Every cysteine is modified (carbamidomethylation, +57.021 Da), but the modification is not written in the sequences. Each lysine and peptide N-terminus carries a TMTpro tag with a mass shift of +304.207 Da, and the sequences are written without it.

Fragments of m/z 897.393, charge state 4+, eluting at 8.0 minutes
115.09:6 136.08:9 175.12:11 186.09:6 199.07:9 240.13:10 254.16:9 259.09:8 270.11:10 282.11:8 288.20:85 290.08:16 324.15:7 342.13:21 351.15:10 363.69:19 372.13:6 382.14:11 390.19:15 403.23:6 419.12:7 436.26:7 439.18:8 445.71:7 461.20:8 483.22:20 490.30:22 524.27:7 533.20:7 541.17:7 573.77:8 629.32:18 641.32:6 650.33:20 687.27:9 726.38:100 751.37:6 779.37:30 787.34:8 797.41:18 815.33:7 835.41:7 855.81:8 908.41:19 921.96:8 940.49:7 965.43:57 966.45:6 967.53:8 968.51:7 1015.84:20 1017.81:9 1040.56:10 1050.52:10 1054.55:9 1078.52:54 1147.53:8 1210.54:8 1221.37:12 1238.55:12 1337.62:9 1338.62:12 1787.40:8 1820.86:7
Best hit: GQCEEGLCVCEEGYQGPDCSAVAPPEDLR
P(correct): 99%
Chemical formula: C140[13C]7H229N39[15N]2O55S4
Theoretical neutral mass: 3585.5441 Da
Bonds covered: 16 of 28
Organism: Homo sapiens
Neutral mass: 3585.543 Da
Fragment matches: 726.38 is y6; 288.20 is y2; 965.43 is b6; 1078.52 is b7; 779.37 is b4; 490.30 is b2; 342.13 is PED internal; 650.33 is b3; 363.69 is y6++; 908.41 is b5; 797.41 is y7; 629.32 is y5; 290.08 is CE internal; 1238.55 is b8; 1338.62 is b9 iso1; 175.12 is y1; 270.11 is GPD internal; 1050.52 is a7; 1337.62 is b9; 136.08 is immonium Y; 1054.55 is y10; 967.53 is y9; 1210.54 is a8; 439.18 is PPED internal; 259.09 is EE internal; 419.12 is CEE internal; 324.15 is PPE internal; 186.09 is QG internal; 751.37 is a4; 403.23 is y3

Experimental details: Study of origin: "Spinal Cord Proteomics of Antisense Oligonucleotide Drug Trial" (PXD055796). The origin of the sample is Homo sapiens. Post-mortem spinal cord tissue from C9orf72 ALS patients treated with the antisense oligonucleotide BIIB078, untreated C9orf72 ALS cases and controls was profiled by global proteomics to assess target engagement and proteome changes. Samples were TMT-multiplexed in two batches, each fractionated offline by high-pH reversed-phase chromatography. The sample: run type: fraction series; material: spinal cord tissue; extract: high-pH reversed-phase peptide fraction; fraction: 25. Digest: trypsin. Fragment spectra were generated by HCD and measured on Orbitrap Astral.